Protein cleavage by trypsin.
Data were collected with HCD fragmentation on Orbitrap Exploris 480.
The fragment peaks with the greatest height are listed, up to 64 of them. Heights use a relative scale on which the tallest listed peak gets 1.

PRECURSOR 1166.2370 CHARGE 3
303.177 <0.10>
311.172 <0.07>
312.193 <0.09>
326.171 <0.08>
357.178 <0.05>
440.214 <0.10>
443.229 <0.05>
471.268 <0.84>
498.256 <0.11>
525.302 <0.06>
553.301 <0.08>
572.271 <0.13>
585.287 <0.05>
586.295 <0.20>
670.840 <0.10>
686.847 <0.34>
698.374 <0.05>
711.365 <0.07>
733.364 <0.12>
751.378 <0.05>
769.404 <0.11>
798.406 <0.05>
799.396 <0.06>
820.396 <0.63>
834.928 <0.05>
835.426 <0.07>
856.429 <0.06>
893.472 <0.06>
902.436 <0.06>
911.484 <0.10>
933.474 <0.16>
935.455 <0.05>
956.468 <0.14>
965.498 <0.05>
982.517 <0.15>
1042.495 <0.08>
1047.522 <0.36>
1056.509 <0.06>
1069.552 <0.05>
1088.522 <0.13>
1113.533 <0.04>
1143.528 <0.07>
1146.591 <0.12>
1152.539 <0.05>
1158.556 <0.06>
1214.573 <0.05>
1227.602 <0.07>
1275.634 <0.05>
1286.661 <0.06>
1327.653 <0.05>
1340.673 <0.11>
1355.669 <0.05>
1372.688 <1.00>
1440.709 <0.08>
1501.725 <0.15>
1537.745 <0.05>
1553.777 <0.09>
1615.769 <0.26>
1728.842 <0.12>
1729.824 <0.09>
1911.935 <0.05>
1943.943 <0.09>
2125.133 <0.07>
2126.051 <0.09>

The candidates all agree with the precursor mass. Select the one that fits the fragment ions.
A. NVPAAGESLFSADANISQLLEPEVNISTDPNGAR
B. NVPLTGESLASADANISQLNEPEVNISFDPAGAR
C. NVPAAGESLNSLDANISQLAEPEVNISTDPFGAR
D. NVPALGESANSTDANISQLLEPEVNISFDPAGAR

Answer: B

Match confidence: strong, 90%
Marked peaks: y3 303.177, b3 311.172, int(PLT) 312.193, int(PEV) 326.171, int(LNE) 357.178, int(PEVN) 440.214, int(NISQ) 443.229, y5 471.268, int(PLTGE) 498.256, b5 525.302, int(PEVNI) 553.301, int(PLTGES) 585.287, y6 586.295, y13^2 686.847, b7 711.365, y7 733.364, b8 798.406, y8 820.396, b9-H2O 893.472, b9 911.484, y9 933.474, b10-NH3 965.498, b10 982.517, y10 1047.522, b11 1069.552, y11 1146.591, y12 1275.634, y13-NH3 1355.669, y13 1372.688, b15 1440.709, y14 1501.725, b16 1553.777, y15 1615.769, y16 1728.842, y18 1943.943